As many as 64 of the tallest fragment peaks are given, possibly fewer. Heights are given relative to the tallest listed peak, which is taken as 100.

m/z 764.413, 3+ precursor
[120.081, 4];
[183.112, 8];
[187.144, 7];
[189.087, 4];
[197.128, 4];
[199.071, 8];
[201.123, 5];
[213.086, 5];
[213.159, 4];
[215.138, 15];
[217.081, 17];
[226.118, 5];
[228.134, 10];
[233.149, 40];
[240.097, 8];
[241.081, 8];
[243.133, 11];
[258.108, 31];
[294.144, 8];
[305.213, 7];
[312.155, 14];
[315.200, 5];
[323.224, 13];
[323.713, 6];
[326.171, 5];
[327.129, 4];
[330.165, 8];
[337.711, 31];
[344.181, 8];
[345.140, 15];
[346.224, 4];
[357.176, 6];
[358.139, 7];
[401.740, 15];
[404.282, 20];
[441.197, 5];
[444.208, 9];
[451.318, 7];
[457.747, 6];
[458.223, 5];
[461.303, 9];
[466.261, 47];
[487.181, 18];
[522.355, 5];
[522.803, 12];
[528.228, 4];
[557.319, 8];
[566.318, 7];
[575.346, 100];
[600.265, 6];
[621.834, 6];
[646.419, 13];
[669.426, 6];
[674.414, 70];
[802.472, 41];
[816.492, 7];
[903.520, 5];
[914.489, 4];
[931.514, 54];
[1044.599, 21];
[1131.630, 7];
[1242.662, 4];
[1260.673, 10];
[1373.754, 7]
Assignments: 183.112 is LS-H2O internal, 189.087 is SE-CO internal, 199.071 is SE-H2O internal, 201.123 is LS internal, 213.159 is VL internal, 215.138 is y2-H2O, 217.081 is SE internal, 228.134 is VQ internal, 233.149 is y2, 240.097 is QE-H2O internal, 243.133 is EL internal, 258.108 is QE internal, 305.213 is tag ion, 312.155 is ELS-H2O internal, 327.129 is SEQ-H2O internal, 330.165 is ELS internal, 344.181 is y3-H2O, 345.140 is SEQ internal, 357.176 is VQE internal, 404.282 is b1, 444.208 is SEQV internal, 458.223 is QELS internal, 461.303 is b2, 575.346 is b3, 646.419 is a4, 674.414 is b4, 802.472 is b5, 903.520 is a6, 914.489 is b6-NH3, 931.514 is b6, 1044.599 is b7, 1131.630 is b8, 1242.662 is b9-H2O, 1260.673 is b9, 1373.754 is b10
Peptide: (tmtpro)-VGNVQELSELSEQVLETL
Confidence: 0.99
Molecular formula: C93[13C]7H168N22[15N]2O36
Theoretical neutral mass: 2290.2229 Da
Backbone bonds with an ion: 11 of 17
Protein match: Collagen alpha-3(VI) chain (COL6A3, P12111)
Location: 1799-1816
Taxon: Homo sapiens
Termini: one end was not made by the enzyme

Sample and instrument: organism=Homo sapiens. Proteins were digested with trypsin. Spectra from Orbitrap Exploris 480, fragmentation method HCD.